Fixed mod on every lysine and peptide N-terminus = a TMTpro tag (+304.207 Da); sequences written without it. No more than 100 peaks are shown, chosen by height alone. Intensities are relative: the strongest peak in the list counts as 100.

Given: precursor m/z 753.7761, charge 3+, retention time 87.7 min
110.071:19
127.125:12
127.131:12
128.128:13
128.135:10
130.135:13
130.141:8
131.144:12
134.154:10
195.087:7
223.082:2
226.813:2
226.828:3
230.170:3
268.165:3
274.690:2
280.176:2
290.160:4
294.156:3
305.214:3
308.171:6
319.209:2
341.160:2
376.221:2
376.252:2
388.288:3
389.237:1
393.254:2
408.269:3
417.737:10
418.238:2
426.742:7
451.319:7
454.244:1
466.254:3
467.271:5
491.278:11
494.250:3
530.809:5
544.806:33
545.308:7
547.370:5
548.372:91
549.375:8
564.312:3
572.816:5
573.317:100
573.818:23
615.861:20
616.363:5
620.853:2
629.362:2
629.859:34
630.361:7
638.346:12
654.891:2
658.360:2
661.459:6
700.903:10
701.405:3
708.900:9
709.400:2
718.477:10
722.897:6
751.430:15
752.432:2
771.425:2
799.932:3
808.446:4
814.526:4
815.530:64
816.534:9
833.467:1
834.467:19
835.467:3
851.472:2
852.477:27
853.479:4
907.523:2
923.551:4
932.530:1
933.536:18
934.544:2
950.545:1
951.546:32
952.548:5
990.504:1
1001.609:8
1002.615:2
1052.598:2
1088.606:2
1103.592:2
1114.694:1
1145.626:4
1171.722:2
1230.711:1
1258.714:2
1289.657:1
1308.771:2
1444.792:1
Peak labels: 451.319 -> y1 +K, 548.372 -> y2 +P, 274.690 -> y2(2+), 661.459 -> y3 +L, 718.477 -> y4 +G, 815.530 -> y5 +P, 408.269 -> y5(2+), 1001.609 -> y6 +W, 1114.694 -> y7 +L, 1171.722 -> y8 +G, 1308.771 -> y9 +H, 654.891 -> y9(2+), 376.252 -> b1 +A, 491.278 -> b2 +D, 638.346 -> b3 +F, 751.430 -> b4 +L, 852.477 -> b5 +T, 951.546 -> b6 +V, 1088.606 -> b7 +H, 544.806 -> b7(2+), 1145.626 -> b8 +G, 573.317 -> b8(2+), 1258.714 -> b9 +L, 629.859 -> b9(2+), 1444.792 -> b10 +W, 722.897 -> b10(2+), 771.425 -> b11(2+) +P, 799.932 -> b12(2+) +G, 834.467 -> b5-H2O, 933.536 -> b6-H2O, 564.312 -> b8-H2O(2+), 620.853 -> b9-H2O(2+), 923.551 -> a6, 1230.711 -> a9, 195.087 -> HG internal, 268.165 -> PGL internal, 294.156 -> VHG internal, 308.171 -> HGL internal, 341.160 -> WPG internal, 454.244 -> GLWP internal, 494.250 -> HGLW internal, 110.071 -> H immonium, 305.214 -> tag ion, 127.125 -> reporter ion, 127.131 -> reporter ion, 128.128 -> reporter ion, 128.135 -> reporter ion, 130.135 -> reporter ion, 130.141 -> reporter ion, 131.144 -> reporter ion, 134.154 -> reporter ion, 545.308 -> b7(2+) 13C, 549.375 -> y2 13C, 573.818 -> b8(2+) 13C, 630.361 -> b9(2+) 13C, 752.432 -> b4 13C, 816.534 -> y5 13C, 835.467 -> b5-H2O 13C, 853.479 -> b5 13C, 934.544 -> b6-H2O 13C, 952.548 -> b6 13C, 1002.615 -> y6 13C
Possible identities:
  ADFLTVHGLWPGLPK - 99%
Molecular formula: C96[13C]14H169N21[15N]4O25
Intensity explained: 84%
Cleavages seen: 14 of 14
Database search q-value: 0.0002
Residues whose order the peaks leave open: none

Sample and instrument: The proteins underwent trypsin digestion. Data were collected on Orbitrap Fusion Lumos.